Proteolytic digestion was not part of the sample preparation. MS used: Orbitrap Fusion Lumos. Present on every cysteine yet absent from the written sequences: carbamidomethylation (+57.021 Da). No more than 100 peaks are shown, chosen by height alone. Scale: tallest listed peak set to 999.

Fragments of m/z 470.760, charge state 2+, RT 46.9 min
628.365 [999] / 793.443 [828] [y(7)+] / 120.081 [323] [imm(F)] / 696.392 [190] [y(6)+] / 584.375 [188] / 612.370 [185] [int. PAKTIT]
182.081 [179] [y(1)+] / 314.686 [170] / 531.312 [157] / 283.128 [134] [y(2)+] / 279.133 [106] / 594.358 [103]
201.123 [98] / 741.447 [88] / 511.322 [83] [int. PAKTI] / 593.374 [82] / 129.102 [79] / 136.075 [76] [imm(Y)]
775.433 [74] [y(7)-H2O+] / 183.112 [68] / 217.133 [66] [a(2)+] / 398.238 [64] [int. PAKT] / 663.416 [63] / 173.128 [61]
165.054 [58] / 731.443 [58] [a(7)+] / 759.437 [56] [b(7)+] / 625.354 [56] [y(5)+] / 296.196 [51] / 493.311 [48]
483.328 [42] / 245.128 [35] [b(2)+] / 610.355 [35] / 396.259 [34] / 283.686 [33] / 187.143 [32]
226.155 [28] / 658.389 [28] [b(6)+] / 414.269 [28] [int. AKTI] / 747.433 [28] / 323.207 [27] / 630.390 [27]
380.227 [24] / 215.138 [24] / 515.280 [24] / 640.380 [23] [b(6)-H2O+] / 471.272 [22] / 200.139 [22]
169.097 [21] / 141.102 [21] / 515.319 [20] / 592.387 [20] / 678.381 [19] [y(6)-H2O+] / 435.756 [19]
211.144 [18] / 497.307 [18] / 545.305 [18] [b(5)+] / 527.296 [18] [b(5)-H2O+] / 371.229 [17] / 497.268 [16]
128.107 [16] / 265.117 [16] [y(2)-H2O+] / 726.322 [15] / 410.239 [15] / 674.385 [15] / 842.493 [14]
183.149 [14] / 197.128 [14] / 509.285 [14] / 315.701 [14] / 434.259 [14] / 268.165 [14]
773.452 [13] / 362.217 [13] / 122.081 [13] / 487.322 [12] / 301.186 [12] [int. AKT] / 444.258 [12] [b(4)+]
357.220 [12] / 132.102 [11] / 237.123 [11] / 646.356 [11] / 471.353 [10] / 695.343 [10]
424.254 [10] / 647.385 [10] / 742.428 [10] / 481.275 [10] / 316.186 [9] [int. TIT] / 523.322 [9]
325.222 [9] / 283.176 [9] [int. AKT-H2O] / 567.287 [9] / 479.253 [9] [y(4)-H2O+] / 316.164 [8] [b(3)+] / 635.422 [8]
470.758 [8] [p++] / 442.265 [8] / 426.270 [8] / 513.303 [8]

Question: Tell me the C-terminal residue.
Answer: Y (tyrosine).

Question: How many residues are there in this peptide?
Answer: Peptide length = 8 residues.

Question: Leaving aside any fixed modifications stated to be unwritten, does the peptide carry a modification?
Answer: Negative.

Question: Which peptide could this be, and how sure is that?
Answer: FPAKTITY
Confidence in the match: 0.99

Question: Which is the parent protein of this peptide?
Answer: Eukaryotic translation initiation factor 2A (EIF2A, Q9BY44, Homo sapiens), residues 421 to 428.